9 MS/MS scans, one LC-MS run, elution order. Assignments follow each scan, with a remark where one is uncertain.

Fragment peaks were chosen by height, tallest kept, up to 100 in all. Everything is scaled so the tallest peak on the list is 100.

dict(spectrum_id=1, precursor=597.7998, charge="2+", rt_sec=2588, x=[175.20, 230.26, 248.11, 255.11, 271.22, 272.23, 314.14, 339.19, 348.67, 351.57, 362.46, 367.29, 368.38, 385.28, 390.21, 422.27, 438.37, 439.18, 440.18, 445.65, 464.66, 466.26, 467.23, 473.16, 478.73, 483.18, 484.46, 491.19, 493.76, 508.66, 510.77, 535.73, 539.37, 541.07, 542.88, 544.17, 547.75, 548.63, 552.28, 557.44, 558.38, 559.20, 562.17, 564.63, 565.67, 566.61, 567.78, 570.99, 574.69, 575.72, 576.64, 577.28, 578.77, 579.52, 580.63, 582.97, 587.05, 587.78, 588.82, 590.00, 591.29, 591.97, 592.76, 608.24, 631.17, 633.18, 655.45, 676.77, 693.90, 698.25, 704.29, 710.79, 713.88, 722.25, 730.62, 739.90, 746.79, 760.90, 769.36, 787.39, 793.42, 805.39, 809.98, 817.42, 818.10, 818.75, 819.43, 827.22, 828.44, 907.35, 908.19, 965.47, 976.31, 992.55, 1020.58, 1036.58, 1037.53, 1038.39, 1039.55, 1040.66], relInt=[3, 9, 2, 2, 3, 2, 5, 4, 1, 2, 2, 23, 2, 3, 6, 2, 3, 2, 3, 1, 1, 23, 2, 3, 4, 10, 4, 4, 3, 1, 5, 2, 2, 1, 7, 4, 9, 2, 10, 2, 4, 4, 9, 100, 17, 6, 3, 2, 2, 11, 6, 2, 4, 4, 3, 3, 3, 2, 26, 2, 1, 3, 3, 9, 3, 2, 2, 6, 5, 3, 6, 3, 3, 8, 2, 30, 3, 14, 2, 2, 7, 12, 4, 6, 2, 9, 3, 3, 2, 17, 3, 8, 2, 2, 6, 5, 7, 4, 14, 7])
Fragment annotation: 175.20 y1; 271.22 y2-NH3; 385.28 y3-NH3; 390.21 b1; 491.19 b2; 544.17 b3-H2O; 562.17 b3; 588.82 parent-H2O^2+; 722.25 b4; 793.42 b5; 805.39 y7; 907.35 b6; 908.19 b6 M+1; 1020.58 b7
Likeliest peptide: (tmt)-C(cam)TAC(cam)ANLR
Probability: 90%
Measured neutral mass: 1193.585 Da | Peptide ends: one end was not made by the enzyme | Order not shown by the fragments: none

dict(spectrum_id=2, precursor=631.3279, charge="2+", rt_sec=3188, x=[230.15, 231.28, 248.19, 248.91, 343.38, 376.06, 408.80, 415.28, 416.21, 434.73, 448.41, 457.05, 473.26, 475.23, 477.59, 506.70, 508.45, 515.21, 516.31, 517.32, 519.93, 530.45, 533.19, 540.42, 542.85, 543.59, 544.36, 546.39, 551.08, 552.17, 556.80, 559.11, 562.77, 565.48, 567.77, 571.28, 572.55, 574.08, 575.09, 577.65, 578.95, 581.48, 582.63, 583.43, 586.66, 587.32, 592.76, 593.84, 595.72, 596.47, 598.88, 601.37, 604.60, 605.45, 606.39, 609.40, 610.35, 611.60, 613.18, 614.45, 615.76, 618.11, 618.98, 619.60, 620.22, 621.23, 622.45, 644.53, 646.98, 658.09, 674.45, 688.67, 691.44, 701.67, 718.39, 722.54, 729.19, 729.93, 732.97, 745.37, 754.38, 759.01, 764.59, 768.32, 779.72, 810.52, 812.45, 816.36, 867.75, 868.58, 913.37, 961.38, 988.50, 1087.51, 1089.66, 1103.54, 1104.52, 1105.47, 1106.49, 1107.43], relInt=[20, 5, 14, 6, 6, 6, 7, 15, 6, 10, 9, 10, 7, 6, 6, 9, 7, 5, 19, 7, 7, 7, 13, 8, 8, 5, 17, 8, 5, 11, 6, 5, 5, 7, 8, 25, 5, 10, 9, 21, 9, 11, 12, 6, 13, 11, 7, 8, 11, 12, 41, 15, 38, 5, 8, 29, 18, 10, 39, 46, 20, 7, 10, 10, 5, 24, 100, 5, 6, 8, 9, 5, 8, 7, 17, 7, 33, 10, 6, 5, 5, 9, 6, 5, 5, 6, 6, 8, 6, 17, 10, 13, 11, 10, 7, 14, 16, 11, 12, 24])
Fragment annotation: 515.21 y5-H2O; 516.31 a3 or y5-NH3; 533.19 y5; 544.36 b3; 587.32 y6-NH3; 601.37 b4; 604.60 y6; 605.45 y6 M+1; 622.45 parent-H2O^2+; 718.39 y8; 729.19 b6; 913.37 b8; 961.38 y10; 1087.51 b10
Likeliest peptide: (tmt)-AGWGGAPSSSR
Probability: 99%
Measured neutral mass: 1260.641 Da | Peptide ends: one end was not made by the enzyme | Order not shown by the fragments: G2-W3, P7-S8

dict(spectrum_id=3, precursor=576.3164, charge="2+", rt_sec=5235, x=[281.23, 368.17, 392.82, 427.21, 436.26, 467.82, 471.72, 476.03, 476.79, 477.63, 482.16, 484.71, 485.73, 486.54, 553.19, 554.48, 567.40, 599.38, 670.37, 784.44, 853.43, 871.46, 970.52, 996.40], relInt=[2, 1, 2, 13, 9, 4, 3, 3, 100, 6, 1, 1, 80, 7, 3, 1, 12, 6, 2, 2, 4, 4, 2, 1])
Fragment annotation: 281.23 y2; 368.17 y3; 553.19 y5; 567.40 parent-H2O^2+; 599.38 b4; 670.37 b5; 784.44 b6; 853.43 b7-H2O; 871.46 b7; 970.52 b8
Likeliest peptide: (tmt)-NAAIANSVY
Probability: 90%
Measured neutral mass: 1150.618 Da | Peptide ends: one end was not made by the enzyme | Order not shown by the fragments: N1-I4

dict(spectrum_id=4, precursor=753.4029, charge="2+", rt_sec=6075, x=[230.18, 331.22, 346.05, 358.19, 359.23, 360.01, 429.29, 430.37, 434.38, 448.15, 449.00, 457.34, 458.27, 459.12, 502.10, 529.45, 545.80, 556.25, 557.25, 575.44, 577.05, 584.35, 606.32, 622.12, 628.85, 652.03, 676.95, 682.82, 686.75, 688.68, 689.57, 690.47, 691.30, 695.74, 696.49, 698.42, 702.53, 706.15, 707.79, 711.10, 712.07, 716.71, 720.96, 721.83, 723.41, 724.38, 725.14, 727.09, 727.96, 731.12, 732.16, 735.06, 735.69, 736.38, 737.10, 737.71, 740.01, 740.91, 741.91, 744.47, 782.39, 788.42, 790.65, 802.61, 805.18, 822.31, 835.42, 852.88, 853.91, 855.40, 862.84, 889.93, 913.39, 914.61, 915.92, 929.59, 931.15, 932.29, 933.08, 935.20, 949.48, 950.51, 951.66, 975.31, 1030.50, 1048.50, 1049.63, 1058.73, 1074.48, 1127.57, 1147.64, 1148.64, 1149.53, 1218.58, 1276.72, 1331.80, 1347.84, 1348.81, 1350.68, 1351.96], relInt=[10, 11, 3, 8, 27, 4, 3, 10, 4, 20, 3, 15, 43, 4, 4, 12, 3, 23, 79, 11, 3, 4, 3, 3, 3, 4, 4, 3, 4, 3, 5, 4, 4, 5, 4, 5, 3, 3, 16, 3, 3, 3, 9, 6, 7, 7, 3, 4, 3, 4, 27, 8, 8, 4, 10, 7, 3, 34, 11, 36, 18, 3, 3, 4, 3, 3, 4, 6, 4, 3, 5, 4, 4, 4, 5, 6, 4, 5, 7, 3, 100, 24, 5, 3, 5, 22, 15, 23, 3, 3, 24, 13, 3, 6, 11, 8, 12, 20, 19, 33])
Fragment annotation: 331.22 a1; 359.23 b1; 430.37 a2; 448.15 y3; 449.00 y3 M+1; 458.27 b2; 459.12 b2 M+1; 529.45 a3; 557.25 b3; 744.47 parent-H2O^2+; 782.39 b5; 835.42 y6-NH3; 929.59 b6; 949.48 y7; 950.51 y7 M+1; 1048.50 y8; 1049.63 y8 M+1; 1058.73 b7; 1147.64 y9; 1148.64 y9 M+1; 1218.58 b8; 1331.80 b9
Likeliest peptide: (tmt)-Q(deam)VVPQFEC(cam)LR
Probability: 98%
Measured neutral mass: 1504.791 Da | Order not shown by the fragments: P4-Q5

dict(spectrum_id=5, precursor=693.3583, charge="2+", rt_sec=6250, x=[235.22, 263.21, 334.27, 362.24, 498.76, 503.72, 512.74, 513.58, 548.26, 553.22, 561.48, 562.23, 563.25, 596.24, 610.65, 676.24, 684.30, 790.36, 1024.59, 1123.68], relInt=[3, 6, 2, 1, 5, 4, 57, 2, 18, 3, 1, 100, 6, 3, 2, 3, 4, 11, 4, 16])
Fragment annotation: 263.21 y2; 362.24 y3; 512.74 b7^2+; 562.23 b8^2+; 596.24 y5; 684.30 parent-H2O^2+; 790.36 b5; 1024.59 b7; 1123.68 b8
Likeliest peptide: (tmt)-DIC(cam)ATPHVPF
Probability: 85%
Measured neutral mass: 1384.702 Da | Peptide ends: one end was not made by the enzyme | Order not shown by the fragments: D1-T5, P6-H7, P9-F10

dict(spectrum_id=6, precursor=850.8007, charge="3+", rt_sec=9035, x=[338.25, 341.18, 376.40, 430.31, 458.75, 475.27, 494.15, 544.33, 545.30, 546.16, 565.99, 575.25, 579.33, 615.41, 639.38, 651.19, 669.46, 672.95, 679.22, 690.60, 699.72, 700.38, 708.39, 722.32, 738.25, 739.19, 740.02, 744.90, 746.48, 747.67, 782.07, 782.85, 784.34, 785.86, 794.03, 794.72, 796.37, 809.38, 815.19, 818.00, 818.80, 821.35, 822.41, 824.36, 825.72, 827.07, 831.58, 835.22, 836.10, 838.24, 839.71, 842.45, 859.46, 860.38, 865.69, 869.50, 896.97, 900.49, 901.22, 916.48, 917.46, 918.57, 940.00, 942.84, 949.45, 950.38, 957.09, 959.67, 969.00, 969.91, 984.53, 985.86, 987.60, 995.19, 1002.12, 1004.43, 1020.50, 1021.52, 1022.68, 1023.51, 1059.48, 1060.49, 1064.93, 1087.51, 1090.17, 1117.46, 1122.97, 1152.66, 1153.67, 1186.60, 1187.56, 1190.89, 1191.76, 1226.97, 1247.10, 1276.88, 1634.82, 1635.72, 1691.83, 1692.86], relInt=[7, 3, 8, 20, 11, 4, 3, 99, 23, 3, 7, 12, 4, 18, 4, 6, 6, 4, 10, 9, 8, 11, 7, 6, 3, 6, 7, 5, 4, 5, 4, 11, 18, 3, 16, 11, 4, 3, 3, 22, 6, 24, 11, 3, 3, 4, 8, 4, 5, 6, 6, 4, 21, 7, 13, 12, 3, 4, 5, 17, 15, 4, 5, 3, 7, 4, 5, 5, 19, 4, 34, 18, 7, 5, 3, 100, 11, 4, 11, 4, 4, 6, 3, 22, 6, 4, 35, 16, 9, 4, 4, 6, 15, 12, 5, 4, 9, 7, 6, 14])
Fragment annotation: 376.40 y1; 458.75 y7^2+; 544.33 y3; 545.30 y3 M+1; 615.41 y4; 700.38 y12^2+; 782.85 b12^2+; 784.34 y14^2+; 818.00 b13^2+; 821.35 b5; 822.41 b5 M+1; 842.45 y6-NH3; 859.46 y6; 860.38 y6 M+1; 865.69 y15^2+; 916.48 y7; 984.53 b6; 1004.43 b17^2+; 1152.66 b8; 1153.67 b8 M+1; 1634.82 b13; 1635.72 b13 M+1; 1691.83 b14
Likeliest peptide: (tmt)-SLFLMYPAPQDAAGPFAPAK(tmt)
Probability: 99%
Measured neutral mass: 2549.380 Da | Peptide ends: one end was not made by the enzyme | Order not shown by the fragments: S1-M5, P7-A8, P9-A12, P15-F16, P18-A19

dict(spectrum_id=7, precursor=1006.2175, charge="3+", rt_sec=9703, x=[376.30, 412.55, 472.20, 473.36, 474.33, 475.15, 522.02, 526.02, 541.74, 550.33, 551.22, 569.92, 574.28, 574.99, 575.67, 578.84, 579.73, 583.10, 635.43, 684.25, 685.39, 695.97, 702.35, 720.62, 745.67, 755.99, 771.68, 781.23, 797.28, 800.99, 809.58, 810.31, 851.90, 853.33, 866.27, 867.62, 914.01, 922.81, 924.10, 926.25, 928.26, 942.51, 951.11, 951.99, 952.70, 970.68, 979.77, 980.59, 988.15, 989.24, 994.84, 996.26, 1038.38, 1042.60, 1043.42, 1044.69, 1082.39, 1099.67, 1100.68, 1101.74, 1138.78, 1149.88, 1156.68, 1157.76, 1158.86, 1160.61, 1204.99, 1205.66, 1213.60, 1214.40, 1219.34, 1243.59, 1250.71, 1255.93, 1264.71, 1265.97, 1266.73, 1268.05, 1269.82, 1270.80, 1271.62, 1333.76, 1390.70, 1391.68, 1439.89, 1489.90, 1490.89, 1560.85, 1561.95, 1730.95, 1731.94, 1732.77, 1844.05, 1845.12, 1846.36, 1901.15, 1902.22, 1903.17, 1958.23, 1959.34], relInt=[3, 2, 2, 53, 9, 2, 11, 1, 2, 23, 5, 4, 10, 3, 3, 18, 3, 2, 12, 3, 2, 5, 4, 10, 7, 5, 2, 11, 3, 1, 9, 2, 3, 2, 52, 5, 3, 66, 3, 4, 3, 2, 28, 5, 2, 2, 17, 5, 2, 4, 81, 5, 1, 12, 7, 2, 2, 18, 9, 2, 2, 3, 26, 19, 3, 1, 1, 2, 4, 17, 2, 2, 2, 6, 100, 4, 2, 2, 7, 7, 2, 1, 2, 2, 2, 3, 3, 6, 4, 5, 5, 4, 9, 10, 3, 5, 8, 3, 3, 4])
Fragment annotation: 376.30 y1; 473.36 y2; 474.33 y2 M+1; 574.28 y3; 809.58 y12^2+; 866.27 y13^2+; 922.81 y14^2+; 1042.60 b5-NH3; 1043.42 b5-NH3 M+1; 1730.95 y13; 1731.94 y13 M+1; 1844.05 y14; 1845.12 y14 M+1
Likeliest peptide: (tmt)-QMGRK(tmt)LLLDDDDTEPQQTPK(tmt) at M+1
Probability: 85%
Measured neutral mass: 3015.631 Da (M+1 peak) | Order not shown by the fragments: Q1-L6, D9-Q17

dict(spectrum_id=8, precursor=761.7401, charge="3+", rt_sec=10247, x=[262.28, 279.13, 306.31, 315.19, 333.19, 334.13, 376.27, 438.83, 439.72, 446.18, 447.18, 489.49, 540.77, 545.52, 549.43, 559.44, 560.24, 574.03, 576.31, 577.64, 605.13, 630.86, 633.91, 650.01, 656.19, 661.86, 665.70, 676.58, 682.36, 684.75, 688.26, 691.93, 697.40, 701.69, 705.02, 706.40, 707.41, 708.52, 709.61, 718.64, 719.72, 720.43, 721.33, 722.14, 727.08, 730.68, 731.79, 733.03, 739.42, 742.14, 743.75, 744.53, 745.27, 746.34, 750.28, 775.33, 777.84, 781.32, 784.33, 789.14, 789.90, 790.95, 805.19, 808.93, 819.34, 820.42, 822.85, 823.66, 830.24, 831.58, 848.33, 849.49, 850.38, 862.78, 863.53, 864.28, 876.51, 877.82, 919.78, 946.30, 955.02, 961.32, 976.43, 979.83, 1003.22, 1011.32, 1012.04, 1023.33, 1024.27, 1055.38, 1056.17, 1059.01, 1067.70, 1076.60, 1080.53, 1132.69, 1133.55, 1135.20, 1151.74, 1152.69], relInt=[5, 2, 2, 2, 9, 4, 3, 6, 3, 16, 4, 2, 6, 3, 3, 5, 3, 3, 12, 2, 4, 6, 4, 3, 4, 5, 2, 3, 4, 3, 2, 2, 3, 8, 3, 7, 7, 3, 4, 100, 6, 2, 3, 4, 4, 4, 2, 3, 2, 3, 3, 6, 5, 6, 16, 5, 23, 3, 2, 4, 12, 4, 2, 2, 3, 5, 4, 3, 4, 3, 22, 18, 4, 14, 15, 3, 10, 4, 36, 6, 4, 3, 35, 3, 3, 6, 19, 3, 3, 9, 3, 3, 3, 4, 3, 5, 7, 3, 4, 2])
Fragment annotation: no ion series assigned
Likeliest peptide: none found
Measured neutral mass: 2282.198 Da

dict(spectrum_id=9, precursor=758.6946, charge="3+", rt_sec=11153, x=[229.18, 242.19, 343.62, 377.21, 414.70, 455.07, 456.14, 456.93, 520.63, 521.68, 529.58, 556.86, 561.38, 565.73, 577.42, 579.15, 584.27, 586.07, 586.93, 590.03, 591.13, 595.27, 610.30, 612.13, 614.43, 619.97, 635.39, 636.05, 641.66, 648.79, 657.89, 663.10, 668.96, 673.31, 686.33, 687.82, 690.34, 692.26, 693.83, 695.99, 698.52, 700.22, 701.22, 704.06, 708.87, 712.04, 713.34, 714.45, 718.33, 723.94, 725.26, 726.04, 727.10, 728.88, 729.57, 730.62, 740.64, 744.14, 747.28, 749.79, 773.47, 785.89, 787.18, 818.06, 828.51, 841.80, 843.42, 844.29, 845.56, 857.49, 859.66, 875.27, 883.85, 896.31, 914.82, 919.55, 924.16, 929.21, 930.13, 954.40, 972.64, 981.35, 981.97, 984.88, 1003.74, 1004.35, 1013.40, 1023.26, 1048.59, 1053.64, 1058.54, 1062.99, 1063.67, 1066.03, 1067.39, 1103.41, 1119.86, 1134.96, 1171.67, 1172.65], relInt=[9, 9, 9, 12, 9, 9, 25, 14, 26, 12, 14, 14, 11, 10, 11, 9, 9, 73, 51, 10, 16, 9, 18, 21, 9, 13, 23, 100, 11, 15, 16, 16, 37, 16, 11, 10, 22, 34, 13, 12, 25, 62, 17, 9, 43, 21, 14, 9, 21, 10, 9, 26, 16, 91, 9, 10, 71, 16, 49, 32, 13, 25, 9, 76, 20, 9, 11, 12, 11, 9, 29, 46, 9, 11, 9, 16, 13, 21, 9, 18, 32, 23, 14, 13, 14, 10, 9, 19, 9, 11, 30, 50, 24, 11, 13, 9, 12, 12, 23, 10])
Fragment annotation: 586.07 b9^2+; 636.05 b10^2+; 700.22 b11^2+; 704.06 y5; 728.88 b12^2+; 785.89 b14^2+; 818.06 y7; 828.51 b6; 859.66 b15^2+; 875.27 y8; 924.16 b16^2+; 972.64 b17-H2O^2+; 1004.35 y9; 1058.54 b8; 1062.99 b18^2+; 1103.41 y10; 1171.67 b9; 1172.65 b9 M+1
Likeliest peptide: (tmt)-EVDAALTEIVEGGGFEDYM
Probability: 90%
Measured neutral mass: 2273.062 Da | Peptide ends: one end was not made by the enzyme | Order not shown by the fragments: E1-L6, T7-E8, D17-Y18

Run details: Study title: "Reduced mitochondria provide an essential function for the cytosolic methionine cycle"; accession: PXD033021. The sample was sourced from Paratrimastix pyriformis. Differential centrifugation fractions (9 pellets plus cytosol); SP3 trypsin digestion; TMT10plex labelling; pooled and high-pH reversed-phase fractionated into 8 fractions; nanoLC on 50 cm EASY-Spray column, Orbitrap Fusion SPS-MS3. Proteins were digested with trypsin. Note that the data were acquired on Orbitrap Fusion with CID fragmentation. The fragment scans are low resolution (about ±0.5 m/z).